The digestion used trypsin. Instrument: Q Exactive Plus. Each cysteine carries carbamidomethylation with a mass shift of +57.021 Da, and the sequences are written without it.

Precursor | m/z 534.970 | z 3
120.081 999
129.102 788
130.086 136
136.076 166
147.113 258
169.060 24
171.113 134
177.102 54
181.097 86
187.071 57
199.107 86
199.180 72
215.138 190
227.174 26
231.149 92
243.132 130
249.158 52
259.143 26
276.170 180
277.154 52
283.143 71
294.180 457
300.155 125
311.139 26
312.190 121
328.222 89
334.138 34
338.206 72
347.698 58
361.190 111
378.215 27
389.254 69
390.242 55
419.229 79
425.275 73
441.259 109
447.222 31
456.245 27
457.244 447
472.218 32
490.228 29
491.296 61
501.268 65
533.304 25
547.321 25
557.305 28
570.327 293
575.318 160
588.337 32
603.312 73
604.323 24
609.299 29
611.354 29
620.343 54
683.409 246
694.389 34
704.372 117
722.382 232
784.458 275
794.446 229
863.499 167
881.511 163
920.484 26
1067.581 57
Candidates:
1. FKIEGFPTLIYFK (0.99)
Chemical formula: C82H119N15O18
Theoretical neutral mass: 1601.8858 Da
Matched intensity: 85%
Backbone bonds with an ion: 10 of 12
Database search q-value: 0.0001
Measured neutral mass: 1601.888 Da
Assigned peaks: 120.081 is F immonium, 129.102 is y1-H2O, 130.086 is y1-NH3, 136.076 is Y immonium, 147.113 is y1, 169.060 is internal-EG-H2O, 171.113 is internal-PT-CO, 181.097 is internal-PT-H2O, 187.071 is internal-EG, 199.107 is internal-PT, 199.180 is internal-LI-CO, 215.138 is internal-TL, 227.174 is internal-LI, 243.132 is internal-IE, 259.143 is b2-NH3, 276.170 is b2, 277.154 is y2-NH3, 283.143 is internal-YF-CO, 294.180 is y2, 300.155 is internal-IEG, 311.139 is internal-YF, 312.190 is internal-PTL, 328.222 is internal-TLI, 334.138 is internal-EGF, 389.254 is b3, 425.275 is internal-PTLI, 441.259 is y7 2+, 447.222 is internal-IEGF, 457.244 is y3, 501.268 is b4-NH3, 547.321 is a5, 557.305 is b5-H2O, 570.327 is y4, 575.318 is b5, 588.337 is internal-PTLIY, 683.409 is y5, 694.389 is a6, 704.372 is b6-H2O, 722.382 is b6, 784.458 is y6, 863.499 is y7-H2O, 881.511 is y7, 920.484 is b8, 1067.581 is y9-H2O